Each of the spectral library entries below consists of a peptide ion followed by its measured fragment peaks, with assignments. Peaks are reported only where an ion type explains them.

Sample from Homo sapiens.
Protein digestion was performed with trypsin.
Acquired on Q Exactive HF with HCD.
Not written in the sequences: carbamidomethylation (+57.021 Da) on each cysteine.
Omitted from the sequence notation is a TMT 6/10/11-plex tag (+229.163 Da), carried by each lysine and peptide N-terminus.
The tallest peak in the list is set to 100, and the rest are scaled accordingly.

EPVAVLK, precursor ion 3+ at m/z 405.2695
230.170/61.7 (whole tag)
331.218/18.6 (a1)
359.213/71.5 (b1)
376.276/100.0 (y1)
456.266/43.7 (b2)
489.360/66.2 (y2)
527.339/24.7 (a3)
555.334/57.5 (b3)
588.428/9.5 (y3)
598.377/15.5 (a4)
626.371/50.2 (b4)
659.465/5.2 (y4)
725.439/5.4 (b5)
Conf.: 99%

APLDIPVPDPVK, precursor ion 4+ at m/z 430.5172
169.134/46.3 (int. PV-CO)
185.092/15.5 (int. PD-CO)
197.128/18.3 (int. PV)
213.087/26.4 (int. PD)
230.170/43.5 (whole tag)
273.212/19.3 (a1)
286.702/16.5 (y3++)
301.207/55.4 (b1)
310.140/3.6 (int. PDP)
326.171/4.8 (int. PLD)
376.276/98.1 (y1)
398.260/3.6 (b2)
409.208/4.7 (int. PVPD)
475.344/24.3 (y2)
483.349/4.9 (a3)
511.344/11.7 (b3)
554.387/3.6 (y3-H2O)
572.397/50.8 (y3)
626.371/100.0 (b4)
687.424/6.4 (y4)
739.455/16.3 (b5)
784.476/6.0 (y5)
Conf.: 99%